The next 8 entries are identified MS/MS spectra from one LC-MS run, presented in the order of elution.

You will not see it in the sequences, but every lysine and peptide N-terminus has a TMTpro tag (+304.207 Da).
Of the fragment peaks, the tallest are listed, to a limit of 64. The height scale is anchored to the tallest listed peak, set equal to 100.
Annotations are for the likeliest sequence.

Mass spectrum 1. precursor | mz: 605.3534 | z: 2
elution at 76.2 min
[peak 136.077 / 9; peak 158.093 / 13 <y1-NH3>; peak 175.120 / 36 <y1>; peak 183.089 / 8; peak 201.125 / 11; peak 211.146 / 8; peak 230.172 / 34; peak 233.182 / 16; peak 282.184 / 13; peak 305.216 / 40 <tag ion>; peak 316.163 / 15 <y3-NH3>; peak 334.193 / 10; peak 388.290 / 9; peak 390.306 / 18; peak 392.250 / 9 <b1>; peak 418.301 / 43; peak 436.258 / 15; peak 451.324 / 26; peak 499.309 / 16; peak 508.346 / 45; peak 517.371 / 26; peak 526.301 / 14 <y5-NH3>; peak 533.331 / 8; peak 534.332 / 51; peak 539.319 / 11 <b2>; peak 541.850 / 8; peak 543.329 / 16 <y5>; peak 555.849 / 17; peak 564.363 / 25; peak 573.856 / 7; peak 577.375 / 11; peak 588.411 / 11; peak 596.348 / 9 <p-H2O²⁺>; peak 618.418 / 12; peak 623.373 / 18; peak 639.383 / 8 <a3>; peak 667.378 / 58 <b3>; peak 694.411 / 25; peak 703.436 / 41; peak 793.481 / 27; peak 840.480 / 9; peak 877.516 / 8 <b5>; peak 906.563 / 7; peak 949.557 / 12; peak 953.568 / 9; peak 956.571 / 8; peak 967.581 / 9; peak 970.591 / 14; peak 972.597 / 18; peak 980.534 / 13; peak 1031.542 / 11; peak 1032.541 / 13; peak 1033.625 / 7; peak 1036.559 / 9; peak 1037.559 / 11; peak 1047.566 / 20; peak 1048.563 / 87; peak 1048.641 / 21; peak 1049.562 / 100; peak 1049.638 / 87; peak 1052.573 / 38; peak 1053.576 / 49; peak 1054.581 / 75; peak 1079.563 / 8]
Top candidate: SFQPLASR
Estimated probability: 0.90
Other contenders: -

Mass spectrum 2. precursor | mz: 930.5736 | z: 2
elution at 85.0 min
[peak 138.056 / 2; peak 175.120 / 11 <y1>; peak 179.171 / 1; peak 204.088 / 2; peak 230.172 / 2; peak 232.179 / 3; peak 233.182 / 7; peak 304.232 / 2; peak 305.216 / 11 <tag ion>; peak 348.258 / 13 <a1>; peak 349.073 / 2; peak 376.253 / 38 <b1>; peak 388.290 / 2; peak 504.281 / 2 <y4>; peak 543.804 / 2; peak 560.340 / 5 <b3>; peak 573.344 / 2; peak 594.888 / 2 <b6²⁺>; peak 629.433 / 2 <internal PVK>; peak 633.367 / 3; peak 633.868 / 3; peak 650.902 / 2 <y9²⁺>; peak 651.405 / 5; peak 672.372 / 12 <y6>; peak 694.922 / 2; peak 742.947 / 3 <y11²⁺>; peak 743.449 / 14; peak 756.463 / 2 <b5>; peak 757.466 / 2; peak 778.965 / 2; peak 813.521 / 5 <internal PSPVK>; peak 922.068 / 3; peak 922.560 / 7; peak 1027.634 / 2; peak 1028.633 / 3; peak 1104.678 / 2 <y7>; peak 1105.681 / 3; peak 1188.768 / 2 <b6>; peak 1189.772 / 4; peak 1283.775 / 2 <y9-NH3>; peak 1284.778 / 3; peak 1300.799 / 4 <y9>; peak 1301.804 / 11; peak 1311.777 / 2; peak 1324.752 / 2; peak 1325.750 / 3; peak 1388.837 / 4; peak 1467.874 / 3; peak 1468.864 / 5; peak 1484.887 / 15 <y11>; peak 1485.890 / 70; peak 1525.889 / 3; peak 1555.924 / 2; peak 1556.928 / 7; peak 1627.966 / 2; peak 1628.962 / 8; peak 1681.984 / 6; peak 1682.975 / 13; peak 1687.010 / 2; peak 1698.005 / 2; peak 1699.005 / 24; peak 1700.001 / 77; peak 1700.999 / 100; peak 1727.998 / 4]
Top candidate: APSPVKPASLER
Estimated probability: 0.99
Other contenders: -

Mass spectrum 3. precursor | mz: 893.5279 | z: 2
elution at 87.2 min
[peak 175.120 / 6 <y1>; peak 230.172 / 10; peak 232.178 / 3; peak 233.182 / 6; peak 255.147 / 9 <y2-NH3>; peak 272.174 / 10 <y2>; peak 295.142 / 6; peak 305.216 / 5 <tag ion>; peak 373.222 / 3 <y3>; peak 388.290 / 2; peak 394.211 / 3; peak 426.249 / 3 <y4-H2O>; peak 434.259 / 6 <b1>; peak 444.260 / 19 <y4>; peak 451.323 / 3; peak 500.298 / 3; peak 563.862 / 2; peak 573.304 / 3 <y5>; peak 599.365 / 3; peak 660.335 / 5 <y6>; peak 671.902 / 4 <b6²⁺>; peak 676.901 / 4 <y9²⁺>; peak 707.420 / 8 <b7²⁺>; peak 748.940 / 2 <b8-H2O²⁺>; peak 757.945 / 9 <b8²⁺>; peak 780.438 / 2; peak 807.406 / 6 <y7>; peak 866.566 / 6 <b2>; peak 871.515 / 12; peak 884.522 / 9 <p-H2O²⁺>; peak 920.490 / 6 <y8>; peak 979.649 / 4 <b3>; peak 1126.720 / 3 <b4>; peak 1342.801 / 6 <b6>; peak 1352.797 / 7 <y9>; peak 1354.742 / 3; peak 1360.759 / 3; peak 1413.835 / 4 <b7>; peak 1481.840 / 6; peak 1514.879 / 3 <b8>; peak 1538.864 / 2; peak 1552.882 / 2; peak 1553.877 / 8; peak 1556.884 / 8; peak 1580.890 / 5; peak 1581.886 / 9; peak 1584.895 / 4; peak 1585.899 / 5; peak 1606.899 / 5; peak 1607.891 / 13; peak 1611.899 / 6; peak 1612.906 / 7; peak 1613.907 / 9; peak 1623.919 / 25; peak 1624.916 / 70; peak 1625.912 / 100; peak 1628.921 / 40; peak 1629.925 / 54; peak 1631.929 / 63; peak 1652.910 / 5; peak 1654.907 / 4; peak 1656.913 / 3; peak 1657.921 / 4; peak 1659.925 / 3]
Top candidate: EKIFSEATPR
Estimated probability: 0.99
Other contenders: -

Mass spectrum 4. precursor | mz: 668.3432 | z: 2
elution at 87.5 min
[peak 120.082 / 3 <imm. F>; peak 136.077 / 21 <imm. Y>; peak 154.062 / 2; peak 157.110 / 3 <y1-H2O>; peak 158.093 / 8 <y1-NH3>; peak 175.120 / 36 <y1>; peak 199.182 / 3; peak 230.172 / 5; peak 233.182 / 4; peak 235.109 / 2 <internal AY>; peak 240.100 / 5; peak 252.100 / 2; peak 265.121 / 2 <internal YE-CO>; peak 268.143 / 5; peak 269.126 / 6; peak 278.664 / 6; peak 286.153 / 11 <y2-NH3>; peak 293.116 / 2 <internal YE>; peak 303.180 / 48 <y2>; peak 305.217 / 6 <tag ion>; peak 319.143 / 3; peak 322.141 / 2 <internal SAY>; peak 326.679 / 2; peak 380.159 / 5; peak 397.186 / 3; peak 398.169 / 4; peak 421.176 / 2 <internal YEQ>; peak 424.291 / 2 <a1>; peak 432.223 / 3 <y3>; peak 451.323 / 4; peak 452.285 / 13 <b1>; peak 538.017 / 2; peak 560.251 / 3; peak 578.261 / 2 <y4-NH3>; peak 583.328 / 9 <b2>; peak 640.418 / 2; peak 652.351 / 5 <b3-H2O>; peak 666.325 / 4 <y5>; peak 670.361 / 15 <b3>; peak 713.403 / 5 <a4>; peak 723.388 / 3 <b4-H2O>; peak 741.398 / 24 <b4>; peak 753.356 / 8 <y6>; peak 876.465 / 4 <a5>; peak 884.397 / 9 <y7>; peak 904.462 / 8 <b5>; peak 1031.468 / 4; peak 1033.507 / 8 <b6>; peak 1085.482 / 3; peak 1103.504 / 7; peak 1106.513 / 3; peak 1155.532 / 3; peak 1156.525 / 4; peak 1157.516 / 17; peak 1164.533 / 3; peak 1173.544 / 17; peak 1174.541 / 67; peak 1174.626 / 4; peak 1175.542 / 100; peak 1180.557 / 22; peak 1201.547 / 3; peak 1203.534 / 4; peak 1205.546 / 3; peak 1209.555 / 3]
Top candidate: FMSAYEQR
Estimated probability: 0.99
Other contenders: -

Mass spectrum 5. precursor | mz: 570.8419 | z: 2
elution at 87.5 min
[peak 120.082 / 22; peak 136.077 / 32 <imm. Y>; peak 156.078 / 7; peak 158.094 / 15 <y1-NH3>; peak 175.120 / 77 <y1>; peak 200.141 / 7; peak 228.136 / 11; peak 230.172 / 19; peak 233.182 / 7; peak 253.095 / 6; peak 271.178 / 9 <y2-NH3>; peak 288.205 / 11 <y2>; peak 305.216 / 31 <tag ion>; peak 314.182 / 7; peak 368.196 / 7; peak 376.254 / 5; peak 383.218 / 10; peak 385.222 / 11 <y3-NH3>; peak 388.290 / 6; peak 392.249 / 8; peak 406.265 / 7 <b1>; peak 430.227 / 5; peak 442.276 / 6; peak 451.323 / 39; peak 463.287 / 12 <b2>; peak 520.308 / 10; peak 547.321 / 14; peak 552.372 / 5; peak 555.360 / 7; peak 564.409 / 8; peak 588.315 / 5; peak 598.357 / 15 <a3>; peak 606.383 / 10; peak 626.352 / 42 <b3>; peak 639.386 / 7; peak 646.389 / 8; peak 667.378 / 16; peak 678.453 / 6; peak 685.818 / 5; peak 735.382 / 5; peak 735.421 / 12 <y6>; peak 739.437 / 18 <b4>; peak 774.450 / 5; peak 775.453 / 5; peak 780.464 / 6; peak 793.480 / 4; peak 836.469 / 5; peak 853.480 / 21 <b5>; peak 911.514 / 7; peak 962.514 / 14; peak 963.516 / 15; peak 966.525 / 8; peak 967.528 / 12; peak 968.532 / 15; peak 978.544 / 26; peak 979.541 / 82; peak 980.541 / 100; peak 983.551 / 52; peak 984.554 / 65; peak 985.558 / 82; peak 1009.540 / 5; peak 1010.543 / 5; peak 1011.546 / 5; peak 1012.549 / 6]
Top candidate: TGYLNLR
Estimated probability: 0.99
Other contenders: -

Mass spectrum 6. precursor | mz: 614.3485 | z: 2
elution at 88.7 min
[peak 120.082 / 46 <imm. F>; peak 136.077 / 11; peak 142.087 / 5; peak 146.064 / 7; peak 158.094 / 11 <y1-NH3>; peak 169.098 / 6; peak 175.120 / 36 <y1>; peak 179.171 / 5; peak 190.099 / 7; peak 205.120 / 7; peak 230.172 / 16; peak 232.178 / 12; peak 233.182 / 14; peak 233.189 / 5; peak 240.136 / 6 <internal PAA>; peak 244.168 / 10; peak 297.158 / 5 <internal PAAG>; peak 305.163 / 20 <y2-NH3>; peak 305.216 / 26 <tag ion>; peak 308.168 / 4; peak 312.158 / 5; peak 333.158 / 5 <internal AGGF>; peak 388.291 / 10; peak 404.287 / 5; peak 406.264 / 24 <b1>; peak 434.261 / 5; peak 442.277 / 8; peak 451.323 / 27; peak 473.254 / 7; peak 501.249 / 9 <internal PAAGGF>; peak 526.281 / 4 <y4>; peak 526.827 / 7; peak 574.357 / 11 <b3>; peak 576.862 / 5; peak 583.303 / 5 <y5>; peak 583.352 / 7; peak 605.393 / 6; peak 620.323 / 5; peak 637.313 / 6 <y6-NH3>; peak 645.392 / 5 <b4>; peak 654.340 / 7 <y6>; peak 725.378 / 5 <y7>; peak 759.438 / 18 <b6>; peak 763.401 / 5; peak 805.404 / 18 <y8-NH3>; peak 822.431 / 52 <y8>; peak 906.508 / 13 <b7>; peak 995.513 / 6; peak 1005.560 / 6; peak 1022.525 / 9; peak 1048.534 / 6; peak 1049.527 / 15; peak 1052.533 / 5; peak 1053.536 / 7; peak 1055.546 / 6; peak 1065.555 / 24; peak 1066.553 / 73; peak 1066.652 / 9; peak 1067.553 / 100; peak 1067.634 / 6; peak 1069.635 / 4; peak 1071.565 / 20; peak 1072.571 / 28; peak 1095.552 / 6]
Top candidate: TPAAGGFFR
Estimated probability: 0.99
Other contenders: -

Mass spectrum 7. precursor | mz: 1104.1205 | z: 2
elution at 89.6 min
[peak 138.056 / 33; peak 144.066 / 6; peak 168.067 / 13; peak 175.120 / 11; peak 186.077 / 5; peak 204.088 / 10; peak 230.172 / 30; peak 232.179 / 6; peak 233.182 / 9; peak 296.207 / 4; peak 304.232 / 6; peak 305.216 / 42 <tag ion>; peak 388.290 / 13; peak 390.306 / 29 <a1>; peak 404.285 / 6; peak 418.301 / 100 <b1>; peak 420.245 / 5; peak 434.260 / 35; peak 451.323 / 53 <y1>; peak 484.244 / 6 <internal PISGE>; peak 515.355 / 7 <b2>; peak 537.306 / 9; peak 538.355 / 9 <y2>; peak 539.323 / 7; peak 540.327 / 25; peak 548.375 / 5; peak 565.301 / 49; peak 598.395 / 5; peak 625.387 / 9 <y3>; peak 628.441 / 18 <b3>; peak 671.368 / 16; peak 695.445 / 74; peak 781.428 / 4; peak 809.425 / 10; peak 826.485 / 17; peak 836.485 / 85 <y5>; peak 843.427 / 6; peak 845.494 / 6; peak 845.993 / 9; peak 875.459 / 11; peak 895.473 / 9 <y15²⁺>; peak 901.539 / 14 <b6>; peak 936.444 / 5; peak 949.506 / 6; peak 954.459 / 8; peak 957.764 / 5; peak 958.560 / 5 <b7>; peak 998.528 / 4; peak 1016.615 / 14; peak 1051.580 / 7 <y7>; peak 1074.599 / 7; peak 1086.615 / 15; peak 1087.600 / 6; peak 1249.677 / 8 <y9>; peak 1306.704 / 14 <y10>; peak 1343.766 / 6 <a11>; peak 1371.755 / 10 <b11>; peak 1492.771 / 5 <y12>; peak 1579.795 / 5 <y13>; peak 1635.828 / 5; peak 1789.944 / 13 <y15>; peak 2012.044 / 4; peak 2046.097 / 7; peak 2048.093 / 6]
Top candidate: LPISGEGPTSQPNSSK
Estimated probability: 0.99
Other contenders: -

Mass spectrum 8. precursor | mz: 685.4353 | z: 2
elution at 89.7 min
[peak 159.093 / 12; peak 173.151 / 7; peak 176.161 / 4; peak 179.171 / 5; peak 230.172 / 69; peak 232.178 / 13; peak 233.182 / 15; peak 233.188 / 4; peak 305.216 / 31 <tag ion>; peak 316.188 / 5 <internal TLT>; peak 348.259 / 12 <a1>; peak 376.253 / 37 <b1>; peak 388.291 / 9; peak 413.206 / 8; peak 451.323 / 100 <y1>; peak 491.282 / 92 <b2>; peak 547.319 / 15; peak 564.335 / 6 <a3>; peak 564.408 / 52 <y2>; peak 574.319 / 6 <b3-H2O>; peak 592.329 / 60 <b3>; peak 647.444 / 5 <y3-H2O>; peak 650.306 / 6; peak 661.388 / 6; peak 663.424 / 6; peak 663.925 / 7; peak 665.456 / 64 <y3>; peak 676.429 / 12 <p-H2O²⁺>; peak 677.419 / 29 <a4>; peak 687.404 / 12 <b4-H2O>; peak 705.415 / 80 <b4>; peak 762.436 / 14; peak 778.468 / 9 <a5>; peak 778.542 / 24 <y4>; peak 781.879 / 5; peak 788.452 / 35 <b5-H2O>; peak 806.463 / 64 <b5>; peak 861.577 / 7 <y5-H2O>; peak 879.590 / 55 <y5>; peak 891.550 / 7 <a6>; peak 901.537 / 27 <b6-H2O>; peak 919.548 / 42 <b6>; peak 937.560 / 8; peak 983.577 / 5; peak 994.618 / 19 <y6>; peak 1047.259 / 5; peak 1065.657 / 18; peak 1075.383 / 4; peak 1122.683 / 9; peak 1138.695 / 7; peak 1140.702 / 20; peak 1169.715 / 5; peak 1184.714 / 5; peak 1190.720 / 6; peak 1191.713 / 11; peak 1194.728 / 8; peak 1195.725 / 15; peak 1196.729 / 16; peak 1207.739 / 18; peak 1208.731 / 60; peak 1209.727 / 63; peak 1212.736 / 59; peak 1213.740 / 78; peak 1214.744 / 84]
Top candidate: ADTLTLK
Estimated probability: 0.99
Other contenders: -

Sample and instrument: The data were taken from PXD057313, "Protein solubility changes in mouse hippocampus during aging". The sample was obtained from Mus musculus. Sample conditions: run type: fraction series; material: hippocampus; fraction: 1. Protease for the digest: trypsin. The peptide ions were fragmented by HCD; the mass spectrometer was Orbitrap Exploris 480.